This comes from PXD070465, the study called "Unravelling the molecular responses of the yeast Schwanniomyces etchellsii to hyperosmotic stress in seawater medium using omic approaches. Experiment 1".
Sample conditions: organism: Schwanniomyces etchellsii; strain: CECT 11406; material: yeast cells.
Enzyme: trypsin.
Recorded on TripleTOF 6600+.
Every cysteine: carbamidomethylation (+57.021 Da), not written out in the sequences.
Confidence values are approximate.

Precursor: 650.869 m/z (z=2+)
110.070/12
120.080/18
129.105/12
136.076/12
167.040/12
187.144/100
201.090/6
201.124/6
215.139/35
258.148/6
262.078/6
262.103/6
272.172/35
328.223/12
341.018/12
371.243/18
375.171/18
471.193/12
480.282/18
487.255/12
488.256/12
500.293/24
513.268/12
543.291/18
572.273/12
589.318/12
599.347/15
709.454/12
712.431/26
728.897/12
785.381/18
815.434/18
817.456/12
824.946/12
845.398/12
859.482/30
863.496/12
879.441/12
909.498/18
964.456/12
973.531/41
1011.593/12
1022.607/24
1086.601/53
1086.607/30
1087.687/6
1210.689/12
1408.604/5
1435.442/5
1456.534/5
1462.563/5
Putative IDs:
1) TILNM[+15.9949]IVEVPR [0.99]
Calculated monoisotopic mass: 1299.7221 Da | Share of listed intensity explained: 51% | Observed mass: 1299.723 Da | Order not fixed by the main ion series: T1-I2, V7-E8, P10-R11
Identified fragments: y2 272.172, y3 371.243, y5 599.347, y6 712.431, y7 859.482, y8 973.531, y8++ 487.255, y9 1086.601, b2 215.139, b3 328.223, y9-CH4SO 1022.607, b5-NH3 572.273, a2 187.144, int. LNM[+15.9949] 375.171, int. ILNM[+15.9949] 488.256